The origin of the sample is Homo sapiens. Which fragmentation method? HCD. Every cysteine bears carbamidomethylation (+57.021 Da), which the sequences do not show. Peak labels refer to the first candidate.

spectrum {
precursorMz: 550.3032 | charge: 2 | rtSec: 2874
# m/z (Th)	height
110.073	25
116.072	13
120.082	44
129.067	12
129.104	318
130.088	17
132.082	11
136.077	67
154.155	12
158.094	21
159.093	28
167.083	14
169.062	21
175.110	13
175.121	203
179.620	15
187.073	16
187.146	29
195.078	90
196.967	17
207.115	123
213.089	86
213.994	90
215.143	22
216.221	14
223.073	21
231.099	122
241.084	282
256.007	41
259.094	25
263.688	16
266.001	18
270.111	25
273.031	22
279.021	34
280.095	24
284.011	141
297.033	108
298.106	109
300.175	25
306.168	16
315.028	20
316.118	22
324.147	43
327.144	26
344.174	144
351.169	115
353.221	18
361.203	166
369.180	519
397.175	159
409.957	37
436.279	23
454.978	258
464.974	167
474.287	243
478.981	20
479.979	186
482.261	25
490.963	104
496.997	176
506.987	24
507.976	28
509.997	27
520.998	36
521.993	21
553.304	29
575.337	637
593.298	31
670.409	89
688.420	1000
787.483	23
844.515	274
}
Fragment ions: 158.094 (y1-17), 159.093 (imm. W), 175.121 (y1), 344.174 (y2-17), 361.203 (y2), 474.287 (y3), 575.337 (y4), 670.409 (y5-18), 688.420 (y5), 844.515 (y6)
Possible peptides: {"(carb)-DPRLTLWR": 0.90}
Modified residues: carbamylation on the N-terminus
Chemical formula: C49H78N16O13
Monoisotopic mass: 1098.5934 Da
Error: -1.4 ppm
Cleavages seen: 6 of 7
Neutral mass: 1098.592 Da
Order taken from the database: D1-P2